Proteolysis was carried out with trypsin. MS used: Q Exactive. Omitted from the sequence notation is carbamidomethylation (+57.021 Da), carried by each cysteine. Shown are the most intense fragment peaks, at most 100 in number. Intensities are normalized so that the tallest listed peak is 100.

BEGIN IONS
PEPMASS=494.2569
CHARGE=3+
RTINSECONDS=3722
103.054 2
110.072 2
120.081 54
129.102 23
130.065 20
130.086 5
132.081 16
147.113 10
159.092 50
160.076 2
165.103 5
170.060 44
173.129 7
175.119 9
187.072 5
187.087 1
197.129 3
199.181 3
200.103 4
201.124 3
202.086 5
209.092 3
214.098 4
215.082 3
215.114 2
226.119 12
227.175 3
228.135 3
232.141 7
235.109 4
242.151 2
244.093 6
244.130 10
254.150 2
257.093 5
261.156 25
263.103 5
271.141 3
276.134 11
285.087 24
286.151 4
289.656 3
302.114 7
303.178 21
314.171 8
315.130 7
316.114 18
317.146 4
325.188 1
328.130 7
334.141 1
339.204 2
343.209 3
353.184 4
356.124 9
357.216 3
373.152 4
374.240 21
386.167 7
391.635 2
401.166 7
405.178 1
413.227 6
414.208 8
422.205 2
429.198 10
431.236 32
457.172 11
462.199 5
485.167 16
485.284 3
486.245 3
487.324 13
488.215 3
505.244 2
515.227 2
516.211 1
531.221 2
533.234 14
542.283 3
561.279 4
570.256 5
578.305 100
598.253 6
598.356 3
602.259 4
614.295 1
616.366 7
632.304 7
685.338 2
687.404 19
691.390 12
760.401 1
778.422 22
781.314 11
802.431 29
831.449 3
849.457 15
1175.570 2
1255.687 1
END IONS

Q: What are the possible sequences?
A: FDQAAVASIFQAGR
Estimated confidence: 0.99
Next best: none found

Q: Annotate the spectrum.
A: {"y1+": 175.119, "y2+": 232.141, "y3+": 303.178, "y4+": 431.236, "y5+": 578.305, "y5++": 289.656, "y6+": 691.390, "y7+": 778.422, "y8+": 849.457, "b2+": 263.103, "b4+": 462.199, "b5+": 533.234, "b6+": 632.304, "y2-NH3+": 215.114, "y3-NH3+": 286.151, "y4-H2O+": 413.227, "y4-NH3+": 414.208, "y5-NH3+": 561.279, "y8-H2O+": 831.449, "b3-H2O+": 373.152, "b5-H2O+": 515.227, "b5-NH3+": 516.211, "b6-H2O+": 614.295, "b7-H2O+": 685.338, "a2+": 235.109, "a5+": 505.244, "AAV internal": 242.151, "QAA internal": 271.141, "DQA internal": 315.130, "DQAA internal": 386.167, "imm F": 120.081}

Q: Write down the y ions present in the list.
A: y1, y2, y3, y4, y5, y6, y7 and y8.

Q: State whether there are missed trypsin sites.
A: Missed sites: 0.

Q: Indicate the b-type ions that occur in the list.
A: b2, b4, b5 and b6.